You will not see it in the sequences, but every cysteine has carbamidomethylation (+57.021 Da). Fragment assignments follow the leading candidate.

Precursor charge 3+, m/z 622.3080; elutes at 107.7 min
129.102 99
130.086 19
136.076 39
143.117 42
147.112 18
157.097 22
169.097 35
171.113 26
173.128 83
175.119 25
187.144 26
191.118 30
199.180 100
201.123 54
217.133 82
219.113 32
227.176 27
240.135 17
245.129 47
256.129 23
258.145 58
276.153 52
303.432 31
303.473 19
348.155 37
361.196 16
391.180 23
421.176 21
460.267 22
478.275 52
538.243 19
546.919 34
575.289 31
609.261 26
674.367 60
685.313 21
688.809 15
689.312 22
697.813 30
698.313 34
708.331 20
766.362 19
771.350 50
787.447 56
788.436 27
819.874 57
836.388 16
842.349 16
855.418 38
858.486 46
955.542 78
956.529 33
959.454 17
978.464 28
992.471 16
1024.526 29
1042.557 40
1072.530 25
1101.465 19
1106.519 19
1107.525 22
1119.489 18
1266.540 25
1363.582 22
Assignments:
147.112,y(1)
276.153,y(2)
391.180,y(3)
538.243,y(4)
685.313,y(5)
855.418,y(7)
992.471,y(8)
697.813,y(12)++
771.350,y(13)++
819.874,y(14)++
546.919,y(14)+++
227.176,b(2)
129.102,y(1)-H2O
130.086,y(1)-NH3
258.145,y(2)-H2O
1119.489,y(10)-NH3
688.809,y(12)-H2O++
689.312,y(12)-NH3++
199.180,a(2)
698.313,y(12)++ isotope
Candidate: LIPFEESGHGLFFDEK (99%)
Mass error: -1.1 ppm
Explained intensity: 34%
Cleavages seen: 10 of 15
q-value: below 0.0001
Protein match: Hydrolase (BATR1942_03085, A0ABN3Z6U3)
Protein positions: 240-255
Protein's organism: Bacillus atrophaeus
Precursor neutral mass: 1863.902 Da
Likely co-fragmented peptide: SLSPALVDVWR [z=2] - y(1) 175.119, b(2) 201.123, y(2) 361.196, y(3) 460.267, y(4) 575.289, y(6) 787.447, y(9) 1042.557

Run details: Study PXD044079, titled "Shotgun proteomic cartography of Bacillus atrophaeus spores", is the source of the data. The biological source of the sample is Bacillus atrophaeus ATCC 9372. Conditions of this sample: strain: ATCC 9372; material: spores; extract: SDS-PAGE single band, trypsin digest. Peptides were produced with trypsin as the protease. Instrument: Q Exactive HF.